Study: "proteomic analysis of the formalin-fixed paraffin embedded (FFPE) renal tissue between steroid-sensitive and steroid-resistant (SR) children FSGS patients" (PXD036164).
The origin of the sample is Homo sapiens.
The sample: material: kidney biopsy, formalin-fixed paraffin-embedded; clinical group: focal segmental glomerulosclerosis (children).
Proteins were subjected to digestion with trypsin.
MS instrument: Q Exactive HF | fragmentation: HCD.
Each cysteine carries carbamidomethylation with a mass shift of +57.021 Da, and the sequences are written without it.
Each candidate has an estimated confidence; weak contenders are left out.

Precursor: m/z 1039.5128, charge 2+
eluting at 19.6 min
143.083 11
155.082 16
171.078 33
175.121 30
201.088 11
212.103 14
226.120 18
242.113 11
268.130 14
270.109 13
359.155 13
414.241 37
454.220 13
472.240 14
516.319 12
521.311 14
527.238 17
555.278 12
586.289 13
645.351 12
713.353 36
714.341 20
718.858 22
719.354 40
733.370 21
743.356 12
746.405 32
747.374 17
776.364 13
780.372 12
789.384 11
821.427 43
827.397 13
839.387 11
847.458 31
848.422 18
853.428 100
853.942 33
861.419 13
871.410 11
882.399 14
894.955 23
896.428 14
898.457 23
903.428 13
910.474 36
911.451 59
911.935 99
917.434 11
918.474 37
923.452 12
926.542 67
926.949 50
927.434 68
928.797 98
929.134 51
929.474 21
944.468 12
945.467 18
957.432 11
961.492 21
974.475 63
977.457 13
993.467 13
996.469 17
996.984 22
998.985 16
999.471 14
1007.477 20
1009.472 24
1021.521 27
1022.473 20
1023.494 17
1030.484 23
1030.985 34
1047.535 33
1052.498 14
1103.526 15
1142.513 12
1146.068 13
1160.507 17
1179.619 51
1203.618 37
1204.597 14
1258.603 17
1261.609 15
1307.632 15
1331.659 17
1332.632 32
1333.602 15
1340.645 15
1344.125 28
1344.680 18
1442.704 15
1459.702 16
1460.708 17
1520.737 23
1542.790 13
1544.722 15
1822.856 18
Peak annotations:
ion	m/z
y4	516.319
y5 +E	645.351
y6 +T	746.405
y7 +T	847.458
y8 +A	918.474
y9 +E	1047.535
y10 +K[Formyl]	1203.618
y11 +Q	1331.659
b4	359.155
b5 +L	472.240
b10	1160.507
b12 +AT	1332.632
y12-NH3	1442.704
b3-H2O	212.103
b6-CH4SO	555.278
b10-H2O	1142.513
b17-H2O²⁺	957.432
precursor-H2O²⁺	1030.484
precursor-NH3²⁺	1030.985
Candidate sequences: {"GTAELM[Oxidation]QQK[Formyl]EATTEQQLK": 0.90}
Mods: oxidation on M6 and formylation on K9; Formula: C85H144N24O34S; Calculated monoisotopic mass: 2076.9997 Da; Error: +5.4 ppm; Matched intensity: 17%; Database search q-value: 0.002; Species: Homo sapiens